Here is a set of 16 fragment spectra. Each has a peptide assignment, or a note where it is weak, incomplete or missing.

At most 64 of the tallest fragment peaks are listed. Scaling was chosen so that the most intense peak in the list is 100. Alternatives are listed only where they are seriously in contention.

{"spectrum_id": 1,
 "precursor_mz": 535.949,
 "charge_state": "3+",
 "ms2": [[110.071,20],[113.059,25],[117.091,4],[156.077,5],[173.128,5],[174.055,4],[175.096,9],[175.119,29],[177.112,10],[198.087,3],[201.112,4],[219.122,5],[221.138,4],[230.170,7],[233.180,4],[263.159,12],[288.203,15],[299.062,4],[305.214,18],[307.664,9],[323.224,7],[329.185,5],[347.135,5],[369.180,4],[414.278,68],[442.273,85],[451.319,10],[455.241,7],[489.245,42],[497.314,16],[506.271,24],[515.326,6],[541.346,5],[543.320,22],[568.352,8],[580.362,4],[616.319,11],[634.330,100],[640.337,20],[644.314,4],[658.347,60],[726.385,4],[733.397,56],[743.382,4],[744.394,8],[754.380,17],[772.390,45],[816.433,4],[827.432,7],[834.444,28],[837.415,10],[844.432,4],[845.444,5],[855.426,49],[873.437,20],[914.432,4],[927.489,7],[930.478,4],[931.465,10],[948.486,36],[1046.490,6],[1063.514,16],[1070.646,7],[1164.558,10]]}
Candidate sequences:
1. [TMTpro]-HTDNTVQW[Dioxidation]LR (good)
Peak identities: 110.07 -> immonium H; 175.12 -> y1+; 263.16 -> b2-H2O++; 288.20 -> y2+; 305.21 -> whole tag; 347.14 -> int(QW[Dioxidation]); 414.28 -> a1+; 442.27 -> b1+; 489.25 -> y3-NH3+; 506.27 -> y3+; 515.33 -> a2+; 543.32 -> b2+; 616.32 -> y4-H2O+; 634.33 -> y4+; 640.34 -> b3-H2O+; 658.35 -> b3+; 733.40 -> y5+; 744.39 -> a4+; 754.38 -> b4-H2O+; 772.39 -> b4+; 816.43 -> y6-H2O+; 834.44 -> y6+; 845.44 -> a5+; 855.43 -> b5-H2O+; 873.44 -> b5+; 930.48 -> y7-H2O+; 931.47 -> y7-NH3+; 948.49 -> y7+; 1046.49 -> y8-NH3+; 1063.51 -> y8+; 1164.56 -> y9+

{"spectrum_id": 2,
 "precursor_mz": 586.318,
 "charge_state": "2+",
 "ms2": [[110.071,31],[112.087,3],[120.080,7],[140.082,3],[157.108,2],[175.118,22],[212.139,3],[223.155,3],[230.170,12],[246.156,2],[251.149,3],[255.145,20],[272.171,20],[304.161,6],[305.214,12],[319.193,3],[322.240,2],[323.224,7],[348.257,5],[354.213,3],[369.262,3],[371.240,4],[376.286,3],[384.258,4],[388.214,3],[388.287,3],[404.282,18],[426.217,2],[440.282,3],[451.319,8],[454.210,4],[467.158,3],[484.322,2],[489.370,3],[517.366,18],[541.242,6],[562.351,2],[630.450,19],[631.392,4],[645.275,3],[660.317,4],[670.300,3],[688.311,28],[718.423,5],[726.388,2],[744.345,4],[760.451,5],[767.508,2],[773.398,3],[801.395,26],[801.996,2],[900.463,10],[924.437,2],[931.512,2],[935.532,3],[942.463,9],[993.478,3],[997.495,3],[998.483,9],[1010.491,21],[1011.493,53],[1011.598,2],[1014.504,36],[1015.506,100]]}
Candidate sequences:
1. [+304.2071]-C[+45.9877]SFIVPR (good)
Peak identities: 112.09 -> immonium R-NH3; 120.08 -> immonium F; 157.11 -> y1-H2O+; 175.12 -> y1+; 255.15 -> y2-NH3+; 272.17 -> y2+; 305.21 -> whole tag; 354.21 -> y3-NH3+; 371.24 -> y3+; 426.22 -> a1+; 454.21 -> b1+; 484.32 -> y4+; 541.24 -> b2+; 631.39 -> y5+; 660.32 -> a3+; 670.30 -> b3-H2O+; 688.31 -> b3+; 718.42 -> y6+; 773.40 -> a4+; 801.40 -> b4+; 900.46 -> b5+

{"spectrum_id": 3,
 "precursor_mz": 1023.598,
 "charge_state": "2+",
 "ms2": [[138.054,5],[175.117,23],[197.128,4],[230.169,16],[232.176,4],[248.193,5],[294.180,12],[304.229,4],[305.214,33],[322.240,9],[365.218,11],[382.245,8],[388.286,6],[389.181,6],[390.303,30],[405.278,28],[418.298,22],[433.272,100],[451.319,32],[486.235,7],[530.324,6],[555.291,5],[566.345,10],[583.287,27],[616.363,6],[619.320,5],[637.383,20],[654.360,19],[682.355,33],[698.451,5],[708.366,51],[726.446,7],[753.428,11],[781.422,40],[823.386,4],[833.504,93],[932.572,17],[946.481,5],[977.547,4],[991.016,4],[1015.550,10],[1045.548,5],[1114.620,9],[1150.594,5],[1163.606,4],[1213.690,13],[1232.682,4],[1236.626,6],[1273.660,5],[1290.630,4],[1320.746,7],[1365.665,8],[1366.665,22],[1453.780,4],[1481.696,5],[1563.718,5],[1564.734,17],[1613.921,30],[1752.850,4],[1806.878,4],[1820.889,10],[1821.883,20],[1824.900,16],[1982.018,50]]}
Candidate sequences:
1. [TMTpro]-QPPVAW[Dioxidation]VVPVADK[TMTpro] (good)
Peak identities: 294.18 -> int(PPV); 305.21 -> whole tag; 365.22 -> int(PPVA); 389.18 -> int(VAW[Dioxidation]); 405.28 -> a1+; 433.27 -> b1+; 451.32 -> y1+; 486.24 -> int(PVAW[Dioxidation]); 530.32 -> b2+; 566.35 -> y2+; 583.29 -> int(PPVAW[Dioxidation]); 637.38 -> y3+; 682.36 -> int(PPVAW[Dioxidation]V); 698.45 -> a4+; 726.45 -> b4+; 833.50 -> y5+; 932.57 -> y6+; 1015.55 -> b6+; 1114.62 -> b7+; 1213.69 -> b8+; 1232.68 -> y8-NH3+; 1320.75 -> y9+; 1613.92 -> y12+

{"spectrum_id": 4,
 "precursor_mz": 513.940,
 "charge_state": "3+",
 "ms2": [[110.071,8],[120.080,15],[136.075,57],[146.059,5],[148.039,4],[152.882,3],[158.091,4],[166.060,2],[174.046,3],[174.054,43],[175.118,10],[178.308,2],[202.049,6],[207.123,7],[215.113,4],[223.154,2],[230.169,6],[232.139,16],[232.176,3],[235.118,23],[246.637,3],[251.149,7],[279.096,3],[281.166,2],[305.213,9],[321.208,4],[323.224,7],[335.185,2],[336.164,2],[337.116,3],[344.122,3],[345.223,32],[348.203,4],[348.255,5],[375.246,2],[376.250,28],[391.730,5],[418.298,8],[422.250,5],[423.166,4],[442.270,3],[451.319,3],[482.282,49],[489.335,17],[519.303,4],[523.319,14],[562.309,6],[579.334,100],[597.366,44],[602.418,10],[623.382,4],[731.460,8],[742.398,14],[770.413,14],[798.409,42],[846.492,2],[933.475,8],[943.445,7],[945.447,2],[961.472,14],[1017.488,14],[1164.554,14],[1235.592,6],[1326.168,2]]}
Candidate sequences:
1. [TMTpro]-AFGW[Dioxidation]YPHLGR (good)
Peak identities: 110.07 -> immonium H; 120.08 -> immonium F; 136.08 -> immonium Y; 158.09 -> y1-NH3+; 175.12 -> y1+; 207.12 -> int(PH-CO); 215.11 -> y2-NH3+; 223.15 -> int(HL-CO); 232.14 -> y2+; 235.12 -> int(PH); 251.15 -> int(HL); 305.21 -> whole tag; 345.22 -> y3+; 348.20 -> int(PHL); 348.26 -> a1+; 376.25 -> b1+; 423.17 -> int(FGW[Dioxidation]); 482.28 -> y4+; 523.32 -> b2+; 562.31 -> y5-NH3+; 579.33 -> y5+; 742.40 -> y6+; 770.41 -> a4+; 798.41 -> b4+; 933.48 -> a5+; 961.47 -> b5+; 1017.49 -> y8+; 1164.55 -> y9+

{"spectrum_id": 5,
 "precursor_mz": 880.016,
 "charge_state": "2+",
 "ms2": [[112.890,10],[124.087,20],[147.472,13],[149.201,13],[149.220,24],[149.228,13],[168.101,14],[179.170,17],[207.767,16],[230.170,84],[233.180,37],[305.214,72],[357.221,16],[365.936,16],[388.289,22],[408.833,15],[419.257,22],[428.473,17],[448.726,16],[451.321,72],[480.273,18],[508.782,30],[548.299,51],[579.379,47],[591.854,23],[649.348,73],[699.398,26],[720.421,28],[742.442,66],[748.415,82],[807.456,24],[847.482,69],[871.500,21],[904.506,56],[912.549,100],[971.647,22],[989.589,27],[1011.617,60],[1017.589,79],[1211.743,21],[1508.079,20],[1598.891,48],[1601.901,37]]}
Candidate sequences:
1. [TMTpro]-NETVVGLYQK[TMTpro] (firm)
Peak identities: 305.21 -> whole tag; 419.26 -> b1+; 451.32 -> y1+; 548.30 -> b2+; 579.38 -> y2+; 649.35 -> b3+; 720.42 -> a4+; 742.44 -> y3+; 748.42 -> b4+; 847.48 -> b5+; 871.50 -> p-NH3++; 904.51 -> b6+; 912.55 -> y5+; 989.59 -> a7+; 1011.62 -> y6+; 1017.59 -> b7+; 1211.74 -> y8+

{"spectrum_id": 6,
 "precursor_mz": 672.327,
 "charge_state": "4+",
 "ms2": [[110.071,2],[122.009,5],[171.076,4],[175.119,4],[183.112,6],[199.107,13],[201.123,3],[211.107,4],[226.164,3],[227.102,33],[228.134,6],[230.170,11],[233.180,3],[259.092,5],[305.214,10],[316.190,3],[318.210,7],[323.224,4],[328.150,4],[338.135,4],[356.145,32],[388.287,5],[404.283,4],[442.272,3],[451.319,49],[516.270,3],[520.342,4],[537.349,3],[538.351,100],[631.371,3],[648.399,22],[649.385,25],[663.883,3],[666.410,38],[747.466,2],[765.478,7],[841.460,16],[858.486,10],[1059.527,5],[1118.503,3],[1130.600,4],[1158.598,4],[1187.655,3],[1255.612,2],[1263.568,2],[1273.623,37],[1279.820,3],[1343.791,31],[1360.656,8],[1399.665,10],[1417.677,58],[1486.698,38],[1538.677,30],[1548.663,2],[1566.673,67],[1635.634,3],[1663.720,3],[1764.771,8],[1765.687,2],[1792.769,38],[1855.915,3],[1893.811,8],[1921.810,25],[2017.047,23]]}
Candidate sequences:
1. [+304.2071]-HRQDW[+31.9898]VDSGC[+45.9877]PEEVQSK[+304.2071] (tentative)
Peak identities: 110.07 -> immonium H; 199.11 -> int(PE-CO); 226.16 -> y1++; 227.10 -> int(PE); 228.13 -> int(VQ); 259.09 -> int(EE); 305.21 -> whole tag; 338.14 -> int(PEE-H2O); 356.15 -> int(PEE); 442.27 -> b1+; 451.32 -> y1+; 520.34 -> y2-H2O+; 538.35 -> y2+; 648.40 -> y3-H2O+; 649.39 -> y3-NH3+; 666.41 -> y3+; 747.47 -> y4-H2O+; 765.48 -> y4+; 841.46 -> b4+; 1059.53 -> b5+; 1130.60 -> a6+; 1158.60 -> b6+; 1255.61 -> b7-H2O+; 1273.62 -> b7+; 1360.66 -> b8+; 1399.67 -> b9-H2O+; 1417.68 -> b9+; 1538.68 -> a10+; 1548.66 -> b10-H2O+; 1566.67 -> b10+; 1663.72 -> b11+; 1764.77 -> a12+; 1792.77 -> b12+; 1893.81 -> a13+; 1921.81 -> b13+

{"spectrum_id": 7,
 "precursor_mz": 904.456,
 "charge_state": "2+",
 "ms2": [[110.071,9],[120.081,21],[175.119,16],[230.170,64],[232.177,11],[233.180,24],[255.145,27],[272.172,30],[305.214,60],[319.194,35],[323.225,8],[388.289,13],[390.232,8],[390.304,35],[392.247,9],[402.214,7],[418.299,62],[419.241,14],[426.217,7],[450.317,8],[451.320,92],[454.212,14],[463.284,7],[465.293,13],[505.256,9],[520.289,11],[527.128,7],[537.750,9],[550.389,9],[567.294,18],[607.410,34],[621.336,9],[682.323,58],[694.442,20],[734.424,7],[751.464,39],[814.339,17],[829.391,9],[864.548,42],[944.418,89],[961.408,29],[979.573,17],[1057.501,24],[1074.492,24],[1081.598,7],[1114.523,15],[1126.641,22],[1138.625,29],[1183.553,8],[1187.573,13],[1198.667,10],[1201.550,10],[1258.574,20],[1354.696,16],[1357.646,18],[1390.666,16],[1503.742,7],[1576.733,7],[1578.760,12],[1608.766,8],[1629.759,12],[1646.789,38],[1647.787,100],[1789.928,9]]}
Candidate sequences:
1. [+304.2071]-C[+45.9877]SEGSFLLTTFPR (good)
Peak identities: 120.08 -> immonium F; 175.12 -> y1+; 255.15 -> y2-NH3+; 272.17 -> y2+; 305.21 -> whole tag; 402.21 -> y3-NH3+; 419.24 -> y3+; 426.22 -> a1+; 454.21 -> b1+; 520.29 -> y4+; 621.34 -> y5+; 734.42 -> y6+; 814.34 -> b5+; 961.41 -> b6+; 1074.49 -> b7+; 1081.60 -> y9+; 1138.63 -> y10+; 1187.57 -> b8+; 1354.70 -> y12+

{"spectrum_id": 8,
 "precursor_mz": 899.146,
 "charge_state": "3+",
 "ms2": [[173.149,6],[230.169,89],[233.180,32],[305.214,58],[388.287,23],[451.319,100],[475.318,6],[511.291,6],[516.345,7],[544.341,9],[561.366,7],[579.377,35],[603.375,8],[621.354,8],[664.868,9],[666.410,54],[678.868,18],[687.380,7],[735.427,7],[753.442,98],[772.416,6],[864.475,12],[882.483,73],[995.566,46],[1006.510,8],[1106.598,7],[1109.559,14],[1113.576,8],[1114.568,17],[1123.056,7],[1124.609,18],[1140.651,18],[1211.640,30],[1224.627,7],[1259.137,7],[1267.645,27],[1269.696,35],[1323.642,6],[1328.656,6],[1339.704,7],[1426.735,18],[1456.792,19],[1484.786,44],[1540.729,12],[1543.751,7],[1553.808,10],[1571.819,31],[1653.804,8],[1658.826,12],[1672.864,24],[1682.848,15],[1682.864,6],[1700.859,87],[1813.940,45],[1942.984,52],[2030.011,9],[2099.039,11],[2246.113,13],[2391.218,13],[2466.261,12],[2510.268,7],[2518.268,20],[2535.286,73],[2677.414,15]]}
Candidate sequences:
1. [TMTpro]-Q[Ammonia-loss]K[TMTpro]YEESQSELESSQK[TMTpro] (fair)
Peak identities: 305.21 -> whole tag; 451.32 -> y1+; 561.37 -> y2-H2O+; 579.38 -> y2+; 666.41 -> y3+; 678.87 -> b6++; 735.43 -> y4-H2O+; 753.44 -> y4+; 864.48 -> y5-H2O+; 882.48 -> y5+; 995.57 -> y6+; 1006.51 -> b12-H2O++; 1106.60 -> y7-H2O+; 1123.06 -> b14++; 1124.61 -> y7+; 1140.65 -> b4+; 1211.64 -> y8+; 1269.70 -> b5+; 1339.70 -> y9+; 1426.74 -> y10+; 1456.79 -> a7+; 1484.79 -> b7+; 1553.81 -> b8-H2O+; 1571.82 -> b8+; 1672.86 -> a9+; 1682.85 -> b9-H2O+; 1700.86 -> b9+; 1813.94 -> b10+; 1942.98 -> b11+; 2030.01 -> b12+; 2099.04 -> b13-H2O+

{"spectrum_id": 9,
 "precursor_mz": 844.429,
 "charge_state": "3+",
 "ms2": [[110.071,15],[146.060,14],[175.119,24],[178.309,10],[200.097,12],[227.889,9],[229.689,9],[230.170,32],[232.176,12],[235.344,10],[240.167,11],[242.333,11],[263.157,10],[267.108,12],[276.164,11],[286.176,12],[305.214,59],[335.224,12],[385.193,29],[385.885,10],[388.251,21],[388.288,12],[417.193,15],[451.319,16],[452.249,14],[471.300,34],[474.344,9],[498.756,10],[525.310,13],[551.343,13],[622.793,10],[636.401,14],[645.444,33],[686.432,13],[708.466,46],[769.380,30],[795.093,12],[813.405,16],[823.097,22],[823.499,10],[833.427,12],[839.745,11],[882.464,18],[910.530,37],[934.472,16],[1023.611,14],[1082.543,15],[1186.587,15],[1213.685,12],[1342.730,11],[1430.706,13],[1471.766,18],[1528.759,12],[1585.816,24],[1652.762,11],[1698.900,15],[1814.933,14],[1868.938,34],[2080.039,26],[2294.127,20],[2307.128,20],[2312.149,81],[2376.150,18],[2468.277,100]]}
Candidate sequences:
1. [TMTpro]-M[Oxidation]HEDINEEW[Trp->Kynurenin]ISDK[TMTpro]TR (good)
Peak identities: 110.07 -> immonium H; 175.12 -> y1+; 276.16 -> y2+; 305.21 -> whole tag; 417.19 -> b4++; 452.25 -> b1+; 525.31 -> b2-CH4SO+; 708.47 -> y3+; 769.38 -> b4-CH4SO+; 823.10 -> p-CH4SO+++; 823.50 -> y4+; 882.46 -> b5-CH4SO+; 910.53 -> y5+; 1023.61 -> y6+; 1213.69 -> y7+; 1342.73 -> y8+; 1471.77 -> y9+; 1585.82 -> y10+; 1698.90 -> y11+; 2080.04 -> y14+

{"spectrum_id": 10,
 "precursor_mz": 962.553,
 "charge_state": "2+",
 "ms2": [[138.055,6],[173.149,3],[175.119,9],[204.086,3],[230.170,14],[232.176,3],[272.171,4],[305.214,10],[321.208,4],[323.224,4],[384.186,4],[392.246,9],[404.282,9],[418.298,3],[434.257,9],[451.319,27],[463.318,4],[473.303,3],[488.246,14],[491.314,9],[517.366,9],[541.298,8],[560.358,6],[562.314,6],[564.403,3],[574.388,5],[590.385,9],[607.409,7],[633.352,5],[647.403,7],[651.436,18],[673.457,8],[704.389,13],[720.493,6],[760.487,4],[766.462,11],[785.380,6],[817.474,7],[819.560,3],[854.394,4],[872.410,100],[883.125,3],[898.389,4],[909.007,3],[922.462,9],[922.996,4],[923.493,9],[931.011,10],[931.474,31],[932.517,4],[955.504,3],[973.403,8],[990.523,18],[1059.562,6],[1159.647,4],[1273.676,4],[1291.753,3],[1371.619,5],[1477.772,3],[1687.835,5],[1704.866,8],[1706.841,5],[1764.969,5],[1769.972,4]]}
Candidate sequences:
1. [TMTpro]-EQAALNQVN[Deamidated]SIK[TMTpro] (firm)
Peak identities: 305.21 -> whole tag; 434.26 -> b1+; 451.32 -> y1+; 562.31 -> b2+; 564.40 -> y2+; 633.35 -> b3+; 651.44 -> y3+; 704.39 -> b4+; 766.46 -> y4+; 817.47 -> b5+; 1273.68 -> b9+; 1291.75 -> y9+

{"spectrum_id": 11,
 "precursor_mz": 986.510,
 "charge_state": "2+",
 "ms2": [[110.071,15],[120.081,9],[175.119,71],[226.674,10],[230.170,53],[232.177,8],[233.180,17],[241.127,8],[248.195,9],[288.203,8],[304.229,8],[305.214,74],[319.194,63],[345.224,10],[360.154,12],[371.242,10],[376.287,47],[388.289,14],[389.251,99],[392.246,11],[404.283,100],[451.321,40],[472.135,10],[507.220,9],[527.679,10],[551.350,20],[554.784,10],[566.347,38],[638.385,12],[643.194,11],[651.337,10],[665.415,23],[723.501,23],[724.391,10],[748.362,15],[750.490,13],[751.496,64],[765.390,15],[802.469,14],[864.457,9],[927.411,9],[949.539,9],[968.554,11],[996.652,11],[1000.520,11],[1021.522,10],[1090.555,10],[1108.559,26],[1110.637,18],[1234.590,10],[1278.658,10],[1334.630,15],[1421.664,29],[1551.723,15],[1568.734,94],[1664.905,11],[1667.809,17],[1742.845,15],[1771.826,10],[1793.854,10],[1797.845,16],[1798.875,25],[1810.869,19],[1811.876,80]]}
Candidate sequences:
1. [TMTpro]-VFSTN[Ammonia-loss]GQSVNFDTIR (tentative)
2. [TMTpro]-VFSTNGQ[Ammonia-loss]SVNFDTIR (speculative)
Peak identities (best match): 120.08 -> immonium F; 175.12 -> y1+; 288.20 -> y2+; 305.21 -> whole tag; 371.24 -> y3-H2O+; 376.29 -> a1+; 389.25 -> y3+; 404.28 -> b1+; 551.35 -> b2+; 638.39 -> b3+; 748.36 -> y6-NH3+; 765.39 -> y6+; 864.46 -> y7+; 1021.52 -> b7+; 1090.56 -> b8-H2O+; 1108.56 -> b8+; 1334.63 -> y12+; 1421.66 -> y13+; 1568.73 -> y14+

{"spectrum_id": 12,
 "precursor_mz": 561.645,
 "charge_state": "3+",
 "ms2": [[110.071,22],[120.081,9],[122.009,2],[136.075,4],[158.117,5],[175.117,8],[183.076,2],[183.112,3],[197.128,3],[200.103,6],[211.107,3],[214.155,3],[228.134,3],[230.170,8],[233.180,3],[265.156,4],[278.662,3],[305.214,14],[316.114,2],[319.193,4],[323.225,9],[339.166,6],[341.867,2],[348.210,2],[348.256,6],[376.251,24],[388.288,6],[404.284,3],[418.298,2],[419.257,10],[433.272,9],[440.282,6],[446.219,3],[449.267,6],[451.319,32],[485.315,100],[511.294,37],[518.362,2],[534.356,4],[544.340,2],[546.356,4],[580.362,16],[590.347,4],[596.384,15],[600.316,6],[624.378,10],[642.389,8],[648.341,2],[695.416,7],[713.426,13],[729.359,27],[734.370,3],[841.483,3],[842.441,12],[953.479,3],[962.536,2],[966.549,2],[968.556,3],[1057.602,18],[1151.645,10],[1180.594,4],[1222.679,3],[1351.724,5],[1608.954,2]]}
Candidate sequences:
1. [+304.2071]-AH[+15.9949]IAQLC[+45.9877]EK[+304.2071] (tentative)
Peak identities: 110.07 -> immonium H; 200.10 -> int(AQ); 265.16 -> b2++; 305.21 -> whole tag; 348.21 -> b4-H2O++; 348.26 -> a1+; 376.25 -> b1+; 451.32 -> y1+; 511.29 -> b2-H2O+; 580.36 -> y2+; 624.38 -> b3-H2O+; 642.39 -> b3+; 695.42 -> b4-H2O+; 713.43 -> b4+; 729.36 -> y3+; 841.48 -> b5+; 842.44 -> y4+; 953.48 -> y5-NH3+

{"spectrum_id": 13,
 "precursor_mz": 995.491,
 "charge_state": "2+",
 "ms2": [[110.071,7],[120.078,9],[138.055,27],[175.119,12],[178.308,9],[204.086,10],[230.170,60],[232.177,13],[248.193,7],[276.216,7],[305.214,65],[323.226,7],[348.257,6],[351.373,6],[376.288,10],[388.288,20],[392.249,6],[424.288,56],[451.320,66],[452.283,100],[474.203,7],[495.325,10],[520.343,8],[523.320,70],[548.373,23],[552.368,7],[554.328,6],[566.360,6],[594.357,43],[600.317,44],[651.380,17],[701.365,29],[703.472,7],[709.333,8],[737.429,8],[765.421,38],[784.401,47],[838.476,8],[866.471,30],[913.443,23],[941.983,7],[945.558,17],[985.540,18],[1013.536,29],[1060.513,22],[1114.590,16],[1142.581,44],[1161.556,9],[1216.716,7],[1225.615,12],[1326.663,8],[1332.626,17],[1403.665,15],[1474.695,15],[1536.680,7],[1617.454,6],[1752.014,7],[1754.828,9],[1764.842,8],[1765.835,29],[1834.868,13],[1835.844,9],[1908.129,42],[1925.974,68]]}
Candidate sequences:
1. [+304.2071]-FAAGNTFEM[+15.9949]TC[+45.9877]K[+304.2071] (good)
Peak identities: 305.21 -> whole tag; 424.29 -> a1+; 451.32 -> y1+; 452.28 -> b1+; 495.33 -> a2+; 523.32 -> b2+; 566.36 -> a3+; 594.36 -> b3+; 600.32 -> y2+; 651.38 -> b4+; 701.37 -> y3+; 737.43 -> a5+; 765.42 -> b5+; 784.40 -> y4-CH4SO+; 838.48 -> a6+; 866.47 -> b6+; 913.44 -> y5-CH4SO+; 985.54 -> a7+; 1013.54 -> b7+; 1060.51 -> y6-CH4SO+; 1114.59 -> a8+; 1142.58 -> b8+; 1161.56 -> y7-CH4SO+; 1225.62 -> b9-CH4SO+; 1326.66 -> b10-CH4SO+; 1332.63 -> y9-CH4SO+; 1403.67 -> y10-CH4SO+; 1474.70 -> y11-CH4SO+

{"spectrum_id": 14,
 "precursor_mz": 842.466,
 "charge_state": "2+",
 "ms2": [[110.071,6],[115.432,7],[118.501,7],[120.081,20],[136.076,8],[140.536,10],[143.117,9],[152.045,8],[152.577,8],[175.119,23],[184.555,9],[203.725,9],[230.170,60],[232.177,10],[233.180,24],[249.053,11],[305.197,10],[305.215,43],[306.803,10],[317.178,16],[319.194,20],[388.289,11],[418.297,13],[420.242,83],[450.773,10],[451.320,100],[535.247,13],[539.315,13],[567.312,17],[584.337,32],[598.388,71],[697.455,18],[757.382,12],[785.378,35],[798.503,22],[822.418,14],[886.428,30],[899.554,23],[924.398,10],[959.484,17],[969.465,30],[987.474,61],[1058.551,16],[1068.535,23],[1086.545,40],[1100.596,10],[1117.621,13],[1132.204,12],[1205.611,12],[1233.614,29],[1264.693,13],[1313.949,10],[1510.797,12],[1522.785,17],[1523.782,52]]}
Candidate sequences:
1. [TMTpro]-DFW[Dioxidation]TTVFK[TMTpro] (good)
Peak identities: 120.08 -> immonium F; 305.22 -> whole tag; 420.24 -> b1+; 451.32 -> y1+; 539.32 -> a2+; 567.31 -> b2+; 598.39 -> y2+; 697.46 -> y3+; 757.38 -> a3+; 785.38 -> b3+; 798.50 -> y4+; 886.43 -> b4+; 899.55 -> y5+; 959.48 -> a5+; 969.47 -> b5-H2O+; 987.47 -> b5+; 1058.55 -> a6+; 1068.54 -> b6-H2O+; 1086.55 -> b6+; 1100.60 -> y6-NH3+; 1117.62 -> y6+; 1205.61 -> a7+; 1233.61 -> b7+; 1264.69 -> y7+

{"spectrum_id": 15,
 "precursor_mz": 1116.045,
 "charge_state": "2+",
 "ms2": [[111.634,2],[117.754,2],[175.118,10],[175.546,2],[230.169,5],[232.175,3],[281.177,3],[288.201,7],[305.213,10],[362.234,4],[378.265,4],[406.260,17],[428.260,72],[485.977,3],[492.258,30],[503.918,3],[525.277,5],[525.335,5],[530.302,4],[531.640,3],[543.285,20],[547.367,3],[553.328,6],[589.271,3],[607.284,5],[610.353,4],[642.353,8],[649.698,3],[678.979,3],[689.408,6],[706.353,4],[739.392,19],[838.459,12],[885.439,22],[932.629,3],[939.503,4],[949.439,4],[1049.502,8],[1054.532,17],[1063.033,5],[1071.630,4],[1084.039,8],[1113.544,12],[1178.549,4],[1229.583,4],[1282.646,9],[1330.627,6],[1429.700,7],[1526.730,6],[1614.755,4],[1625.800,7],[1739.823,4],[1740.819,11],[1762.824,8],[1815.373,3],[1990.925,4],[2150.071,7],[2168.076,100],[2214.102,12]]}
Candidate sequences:
1. [TMTpro]-TFGEVTDLDNEVN[Deamidated]GM[Oxidation]LR (firm)
Peak identities: 175.12 -> y1+; 288.20 -> y2+; 305.21 -> whole tag; 378.27 -> a1+; 406.26 -> b1+; 428.26 -> y4-CH4SO+; 492.26 -> y4+; 525.34 -> a2+; 543.29 -> y5-CH4SO+; 553.33 -> b2+; 607.28 -> y5+; 610.35 -> b3+; 642.35 -> y6-CH4SO+; 706.35 -> y6+; 739.39 -> b4+; 838.46 -> b5+; 885.44 -> y8-CH4SO+; 939.50 -> b6+; 949.44 -> y8+; 1054.53 -> b7+; 1084.04 -> p-CH4SO++; 1113.54 -> y10-CH4SO+; 1282.65 -> b9+; 1614.76 -> y15-CH4SO+; 1739.82 -> b13+

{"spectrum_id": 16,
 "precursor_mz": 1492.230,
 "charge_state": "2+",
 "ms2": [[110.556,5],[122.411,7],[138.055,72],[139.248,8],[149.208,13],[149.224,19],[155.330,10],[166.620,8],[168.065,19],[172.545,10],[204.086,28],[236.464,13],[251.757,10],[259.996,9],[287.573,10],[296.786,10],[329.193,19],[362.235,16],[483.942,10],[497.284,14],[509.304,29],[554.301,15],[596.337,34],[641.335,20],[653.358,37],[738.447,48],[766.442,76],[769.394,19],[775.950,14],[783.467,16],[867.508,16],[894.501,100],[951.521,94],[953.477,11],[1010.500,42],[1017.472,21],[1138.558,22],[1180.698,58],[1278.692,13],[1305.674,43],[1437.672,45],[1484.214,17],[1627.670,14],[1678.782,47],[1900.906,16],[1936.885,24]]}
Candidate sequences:
1. [TMTpro]-GFSGLQGPP[Oxidation]GSPGSP[Oxidation]GEQGPSGASGPAGPR (fair)
Peak identities: 329.19 -> y3+; 362.24 -> b1+; 497.28 -> y5+; 509.30 -> b2+; 554.30 -> y6+; 596.34 -> b3+; 641.34 -> y7+; 653.36 -> b4+; 738.45 -> a5+; 766.44 -> b5+; 769.39 -> y9+; 894.50 -> b6+; 951.52 -> b7+; 953.48 -> y11+; 1010.50 -> y12+; 1138.56 -> y13+; 1305.67 -> b11+; 1437.67 -> y16+; 1678.78 -> y19+

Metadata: Species of origin: Mus musculus. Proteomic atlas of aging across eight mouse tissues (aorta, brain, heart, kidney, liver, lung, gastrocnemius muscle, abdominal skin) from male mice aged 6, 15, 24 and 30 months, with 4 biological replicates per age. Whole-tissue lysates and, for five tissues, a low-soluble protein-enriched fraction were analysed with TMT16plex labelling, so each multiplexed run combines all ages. Peptides were generated by digestion with trypsin. Spectra from Orbitrap Fusion Lumos.